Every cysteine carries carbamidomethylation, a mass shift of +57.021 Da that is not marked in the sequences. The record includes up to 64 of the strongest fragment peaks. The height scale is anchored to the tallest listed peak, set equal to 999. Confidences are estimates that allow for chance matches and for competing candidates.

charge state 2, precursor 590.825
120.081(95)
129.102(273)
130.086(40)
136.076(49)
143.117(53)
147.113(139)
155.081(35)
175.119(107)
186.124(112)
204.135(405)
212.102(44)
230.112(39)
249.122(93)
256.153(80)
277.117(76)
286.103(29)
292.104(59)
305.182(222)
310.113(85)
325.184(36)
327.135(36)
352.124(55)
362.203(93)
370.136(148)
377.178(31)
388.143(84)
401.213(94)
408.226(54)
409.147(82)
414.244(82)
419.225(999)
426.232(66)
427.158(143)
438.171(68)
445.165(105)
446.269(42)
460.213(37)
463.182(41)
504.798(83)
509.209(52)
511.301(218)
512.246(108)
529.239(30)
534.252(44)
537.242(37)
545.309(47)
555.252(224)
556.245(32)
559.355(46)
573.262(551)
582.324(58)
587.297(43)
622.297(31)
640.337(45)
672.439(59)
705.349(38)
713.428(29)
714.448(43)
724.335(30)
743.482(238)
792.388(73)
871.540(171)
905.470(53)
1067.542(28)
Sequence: GDHQALIASIR
P(correct): 99%
Formula: C50H85N17O16 | Share of listed intensity explained: 15% | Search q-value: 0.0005 | Order not fixed by the main ion series: G1-D2, A8-I10
Peak assignments:
120.081(95) [?]
129.102(273) [?]
130.086(40) [?]
136.076(49) [?]
143.117(53) [?]
147.113(139) [?]
155.081(35) [?]
175.119(107) [y1]
186.124(112) [?]
204.135(405) [?]
212.102(44) [?]
230.112(39) [?]
249.122(93) [?]
256.153(80) [?]
277.117(76) [?]
286.103(29) [?]
292.104(59) [b3-H2O]
305.182(222) [?]
310.113(85) [b3]
325.184(36) [?]
327.135(36) [?]
352.124(55) [?]
362.203(93) [?]
370.136(148) [?]
377.178(31) [?]
388.143(84) [?]
401.213(94) [?]
408.226(54) [?]
409.147(82) [?]
414.244(82) [?]
419.225(999) [?]
426.232(66) [?]
427.158(143) [?]
438.171(68) [b4]
445.165(105) [?]
446.269(42) [y4]
460.213(37) [?]
463.182(41) [?]
504.798(83) [y9^2]
509.209(52) [b5]
511.301(218) [?]
512.246(108) [?]
529.239(30) [?]
534.252(44) [?]
537.242(37) [?]
545.309(47) [?]
555.252(224) [?]
556.245(32) [?]
559.355(46) [y5]
573.262(551) [?]
582.324(58) [?]
587.297(43) [?]
622.297(31) [b6]
640.337(45) [?]
672.439(59) [y6]
705.349(38) [?]
713.428(29) [?]
714.448(43) [?]
724.335(30) [?]
743.482(238) [y7]
792.388(73) [?]
871.540(171) [y8]
905.470(53) [?]
1067.542(28) [?]

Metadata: Enzymatic digestion was performed using trypsin. Fragmentation was carried out by HCD, with LTQ Orbitrap Elite as the instrument.